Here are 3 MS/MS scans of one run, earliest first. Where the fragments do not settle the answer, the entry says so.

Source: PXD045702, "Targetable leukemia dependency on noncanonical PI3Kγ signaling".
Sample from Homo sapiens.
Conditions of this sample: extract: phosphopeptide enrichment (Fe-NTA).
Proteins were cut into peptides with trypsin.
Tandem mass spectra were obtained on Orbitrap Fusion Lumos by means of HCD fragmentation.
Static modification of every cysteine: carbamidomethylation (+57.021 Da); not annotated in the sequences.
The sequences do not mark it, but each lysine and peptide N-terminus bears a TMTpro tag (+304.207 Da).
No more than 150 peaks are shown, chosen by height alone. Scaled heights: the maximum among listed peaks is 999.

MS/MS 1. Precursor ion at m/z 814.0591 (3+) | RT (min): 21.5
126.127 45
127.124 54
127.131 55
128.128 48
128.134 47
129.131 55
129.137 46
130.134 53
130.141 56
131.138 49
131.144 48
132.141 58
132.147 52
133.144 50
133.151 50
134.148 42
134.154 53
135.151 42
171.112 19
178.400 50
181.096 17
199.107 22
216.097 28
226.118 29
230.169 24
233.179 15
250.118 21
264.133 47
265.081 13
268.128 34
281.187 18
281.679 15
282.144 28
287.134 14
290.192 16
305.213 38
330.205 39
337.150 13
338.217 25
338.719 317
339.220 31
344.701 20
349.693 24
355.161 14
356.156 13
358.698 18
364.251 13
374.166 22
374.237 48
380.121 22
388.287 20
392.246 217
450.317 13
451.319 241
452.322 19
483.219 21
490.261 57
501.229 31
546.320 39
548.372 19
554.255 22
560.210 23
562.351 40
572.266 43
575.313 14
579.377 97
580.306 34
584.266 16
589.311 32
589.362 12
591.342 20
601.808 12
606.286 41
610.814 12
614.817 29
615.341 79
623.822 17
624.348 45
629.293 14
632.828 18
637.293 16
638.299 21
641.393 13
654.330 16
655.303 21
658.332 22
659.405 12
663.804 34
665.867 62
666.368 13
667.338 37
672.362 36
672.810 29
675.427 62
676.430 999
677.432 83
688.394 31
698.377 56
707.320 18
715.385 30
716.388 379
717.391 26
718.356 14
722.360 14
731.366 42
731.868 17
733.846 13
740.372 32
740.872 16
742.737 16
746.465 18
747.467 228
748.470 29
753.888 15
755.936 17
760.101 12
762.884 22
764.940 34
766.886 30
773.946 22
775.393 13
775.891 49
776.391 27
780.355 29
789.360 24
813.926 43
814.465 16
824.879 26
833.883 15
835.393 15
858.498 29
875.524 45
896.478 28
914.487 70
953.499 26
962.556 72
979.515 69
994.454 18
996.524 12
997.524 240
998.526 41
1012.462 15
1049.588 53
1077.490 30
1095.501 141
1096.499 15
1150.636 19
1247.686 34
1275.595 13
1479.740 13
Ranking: {"SPGS[Phospho]TPTT[Phospho]PTSSQAPQK": "tentative, 60%", "SPGST[Phospho]PTT[Phospho]PTSSQAPQK": "speculative, 35%"}
The fragments leave the site open.
Protein: Nuclear pore complex protein Nup214 (NUP214, P35658) | Protein's organism: Homo sapiens
Ion assignments for the first candidate: 676.430 y3+ | 716.388 b5-H3PO4+ | 338.719 y3++ | 451.319 y1+ | 747.467 y4+ | 392.246 b1+ | 1095.501 b8-H3PO4+ | 579.377 y2+ | 677.432 y3+ iso1 | 615.341 b4-H3PO4+ | 962.556 y6+ | 914.487 b7-H3PO4+ | 665.867 y10-H3PO4++ | 132.141 reporter | 130.141 reporter | 129.131 reporter | 127.131 reporter | 127.124 reporter | 130.134 reporter | 1049.588 y7+ | 134.154 reporter | 132.147 reporter | 133.144 reporter | 133.151 reporter | 131.138 reporter | 374.237 y4++ | 128.128 reporter | 131.144 reporter | 128.134 reporter | 129.137 reporter | 624.348 y9++ | 126.127 reporter | 875.524 y5+ | 572.266 internal PTSSQA | 134.148 reporter | 135.151 reporter | 562.351 y2-NH3+ | 330.205 y3-NH3++ | 546.320 b3+ | 305.213 cleaved tag | 1247.686 y9+ | 501.229 internal PTSSQ | 339.220 y3++ iso1 | 858.498 y5-NH3+ | 748.470 y4+ iso1 | 226.118 internal PQ | 216.097 internal SQ | 717.391 b5-H3PO4+ iso1 | 199.107 internal TP | 374.166 internal SSQA | 380.121 internal PTT[Phospho] | 452.322 y1+ iso1 | 1150.636 y8+ | 171.112 internal TP-CO | 994.454 b7-H2O+ | 181.096 internal TP-H2O | 290.192 y2++ | 281.679 y2-NH3++ | 1096.499 b8-H3PO4+ iso1 | 1012.462 b7+ | 287.134 internal SQA | 666.368 y10-H3PO4++ iso1 | 364.251 a1+ | 659.405 y3-NH3+

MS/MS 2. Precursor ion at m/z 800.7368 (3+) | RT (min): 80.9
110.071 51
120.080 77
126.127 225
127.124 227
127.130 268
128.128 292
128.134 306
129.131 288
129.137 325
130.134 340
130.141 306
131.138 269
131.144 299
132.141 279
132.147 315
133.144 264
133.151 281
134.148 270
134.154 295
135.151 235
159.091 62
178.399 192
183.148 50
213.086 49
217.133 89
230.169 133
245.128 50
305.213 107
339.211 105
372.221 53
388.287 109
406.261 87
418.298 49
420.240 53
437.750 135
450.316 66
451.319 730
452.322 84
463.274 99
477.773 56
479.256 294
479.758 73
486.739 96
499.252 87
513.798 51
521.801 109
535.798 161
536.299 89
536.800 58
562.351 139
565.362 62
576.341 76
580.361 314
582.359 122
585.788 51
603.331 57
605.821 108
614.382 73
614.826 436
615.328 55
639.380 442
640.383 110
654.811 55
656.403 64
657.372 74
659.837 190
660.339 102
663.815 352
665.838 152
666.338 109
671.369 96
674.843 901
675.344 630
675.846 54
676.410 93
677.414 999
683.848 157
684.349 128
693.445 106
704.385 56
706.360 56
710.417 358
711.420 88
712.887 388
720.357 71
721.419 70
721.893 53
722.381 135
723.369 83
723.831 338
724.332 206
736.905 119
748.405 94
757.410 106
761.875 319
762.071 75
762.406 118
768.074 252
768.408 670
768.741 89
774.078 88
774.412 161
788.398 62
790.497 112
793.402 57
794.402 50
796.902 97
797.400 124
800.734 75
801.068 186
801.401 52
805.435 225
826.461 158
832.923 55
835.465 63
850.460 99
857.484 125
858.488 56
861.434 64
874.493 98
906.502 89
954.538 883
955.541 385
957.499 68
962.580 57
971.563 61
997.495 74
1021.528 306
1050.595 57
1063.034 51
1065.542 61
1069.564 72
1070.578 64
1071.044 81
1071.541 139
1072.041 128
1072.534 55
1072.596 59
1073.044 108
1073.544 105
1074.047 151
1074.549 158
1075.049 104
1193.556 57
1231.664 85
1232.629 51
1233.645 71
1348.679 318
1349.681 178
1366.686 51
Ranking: {"DRPQSS[Phospho]IYDPFAGMK": "fair, 70%", "DRPQS[Phospho]SIYDPFAGMK": "speculative, 30%"}
The fragments leave the site open.
Protein: Phosphoinositide 3-kinase adapter protein 1 (PIK3AP1, Q6ZUJ8) | Protein's organism: Homo sapiens
Ion assignments for the first candidate: 674.843 b9-H3PO4++ | 954.538 y6+ | 451.319 y1+ | 768.408 parent-H3PO4+++ iso1 | 675.344 b9-H3PO4++ iso1 | 639.380 y3+ | 955.541 y6+ iso1 | 710.417 y4+ | 130.134 reporter | 723.831 b9++ | 129.137 reporter | 1348.679 b9-H3PO4+ | 132.147 reporter | 128.134 reporter | 130.141 reporter | 131.144 reporter | 134.154 reporter | 479.256 b6-H3PO4++ | 128.128 reporter | 129.131 reporter | 133.151 reporter | 132.141 reporter | 134.148 reporter | 131.138 reporter | 127.130 reporter | 133.144 reporter | 768.074 parent-H3PO4+++ | 135.151 reporter | 127.124 reporter | 126.127 reporter | 724.332 b9++ iso1 | 801.068 parent+++ iso1 | 1349.681 b9-H3PO4+ iso1 | 535.798 b7-H3PO4++ | 857.484 y5+ | 797.400 b11-H3PO4++ iso1 | 582.359 y2+ | 640.383 y3+ iso1 | 305.213 cleaved tag | 796.902 b11-H3PO4++ | 768.741 parent-H3PO4+++ iso2 | 536.299 b7-H3PO4++ iso1 | 711.420 y4+ iso1 | 452.322 y1+ iso1 | 723.369 b10-H3PO4++ | 120.080 imm(F) | 576.341 b2+ | 800.734 parent+++ | 479.758 b6-H3PO4++ iso1 | 1069.564 y7+ | 1233.645 b8-H3PO4+ | 957.499 b6-H3PO4+ | 536.800 b7-H3PO4++ iso2 | 858.488 y5+ iso1 | 477.773 y6++ | 675.846 b9-H3PO4++ iso2 | 420.240 b1+ | 801.401 parent+++ iso2 | 1232.629 y8+

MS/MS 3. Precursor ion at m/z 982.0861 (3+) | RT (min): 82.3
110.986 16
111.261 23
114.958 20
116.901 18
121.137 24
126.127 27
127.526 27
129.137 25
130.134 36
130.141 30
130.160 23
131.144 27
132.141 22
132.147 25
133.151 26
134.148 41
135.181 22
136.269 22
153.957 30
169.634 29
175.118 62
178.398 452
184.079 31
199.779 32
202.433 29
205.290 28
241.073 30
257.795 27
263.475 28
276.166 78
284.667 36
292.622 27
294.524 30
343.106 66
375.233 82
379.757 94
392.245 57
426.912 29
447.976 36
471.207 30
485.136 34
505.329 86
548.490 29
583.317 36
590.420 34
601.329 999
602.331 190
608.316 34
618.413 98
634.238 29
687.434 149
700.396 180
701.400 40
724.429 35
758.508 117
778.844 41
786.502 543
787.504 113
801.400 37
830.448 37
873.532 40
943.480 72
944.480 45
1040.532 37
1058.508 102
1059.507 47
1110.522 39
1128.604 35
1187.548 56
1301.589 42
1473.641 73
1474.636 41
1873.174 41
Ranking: {"SLLS[Phospho]VSS[Phospho]GM[Oxidation]EGDNEDNEVPEVTR": "good, 90%"}
Cleavages seen: 13 of 22 | Protein: Phosphoinositide 3-kinase adapter protein 1 (PIK3AP1, Q6ZUJ8) | Protein's organism: Homo sapiens
Ion assignments: 601.329 y5+ | 786.502 b5-H3PO4+ | 602.331 y5+ iso1 | 700.396 y6+ | 687.434 b4-H3PO4+ | 787.504 b5-H3PO4+ iso1 | 1058.508 y9+ | 618.413 b3+ | 505.329 b2+ | 375.233 y3+ | 276.166 y2+ | 1473.641 y13+ | 943.480 y8+ | 175.118 y1+ | 392.245 b1+ | 1187.548 y10+ | 1059.507 y9+ iso1 | 944.480 y8+ iso1 | 1301.589 y11+ | 134.148 reporter | 1474.636 y13+ iso1 | 701.400 y6+ iso1 | 873.532 b6-H3PO4+ | 1040.532 b7-H3PO4+ | 583.317 y5-H2O+ | 130.134 reporter | 590.420 a3+ | 130.141 reporter | 126.127 reporter | 131.144 reporter | 133.151 reporter | 132.147 reporter | 129.137 reporter | 132.141 reporter